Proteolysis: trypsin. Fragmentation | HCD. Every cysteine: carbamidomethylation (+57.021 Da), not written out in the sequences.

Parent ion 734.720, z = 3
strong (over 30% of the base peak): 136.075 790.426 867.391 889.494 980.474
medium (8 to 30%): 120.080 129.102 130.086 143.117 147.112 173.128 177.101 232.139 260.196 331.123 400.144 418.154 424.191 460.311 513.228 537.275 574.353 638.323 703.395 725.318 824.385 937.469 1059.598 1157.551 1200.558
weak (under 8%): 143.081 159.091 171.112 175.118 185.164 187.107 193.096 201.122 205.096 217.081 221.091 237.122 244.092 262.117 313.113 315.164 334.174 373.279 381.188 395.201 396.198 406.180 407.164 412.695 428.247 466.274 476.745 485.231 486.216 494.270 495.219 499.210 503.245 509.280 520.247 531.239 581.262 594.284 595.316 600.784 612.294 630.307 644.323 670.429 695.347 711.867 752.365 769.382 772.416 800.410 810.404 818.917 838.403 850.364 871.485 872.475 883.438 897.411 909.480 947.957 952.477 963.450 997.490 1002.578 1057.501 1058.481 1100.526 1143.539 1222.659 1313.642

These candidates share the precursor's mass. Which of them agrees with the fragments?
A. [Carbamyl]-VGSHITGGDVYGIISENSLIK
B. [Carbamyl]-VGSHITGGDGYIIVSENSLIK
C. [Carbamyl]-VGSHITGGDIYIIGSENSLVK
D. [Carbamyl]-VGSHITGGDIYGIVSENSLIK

Candidate D. Matches (b and y ions) = 14 for A, 19 for B, 12 for C and 23 for D.

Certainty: 0.99
Ion assignments: 129.102 (y(1)-H2O); 130.086 (y(1)-NH3); 136.075 (Y immonium); 143.081 (b(1)); 143.117 (int(GI-CO)); 147.112 (y(1)); 171.112 (int(GI)); 173.128 (int(SL-CO)); 187.107 (int(VS)); 193.096 (int(YG-CO)); 201.122 (int(SL)); 217.081 (int(SE)); 221.091 (int(YG)); 244.092 (int(EN)); 260.196 (y(2)); 313.113 (int(SEN-H2O)); 315.164 (int(NSL)); 331.123 (int(SEN)); 334.174 (int(IYG)); 373.279 (y(3)); 395.201 (int(GSHI)); 396.198 (a(4)); 406.180 (b(4)-H2O); 418.154 (int(SENS)); 424.191 (b(4)); 428.247 (int(NSLI)); 460.311 (y(4)); 509.280 (a(5)); 537.275 (b(5)); 574.353 (y(5)); 600.784 (b(12)++); 638.323 (b(6)); 695.347 (b(7)); 703.395 (y(6)); 752.365 (b(8)); 772.416 (y(7)-H2O); 790.426 (y(7)); 867.391 (b(9)); 871.485 (y(8)-H2O); 872.475 (y(8)-NH3); 889.494 (y(8)); 952.477 (a(10)); 980.474 (b(10)); 1002.578 (y(9)); 1059.598 (y(10)); 1143.539 (b(11)); 1200.558 (b(12)); 1222.659 (y(11)); 1313.642 (b(13))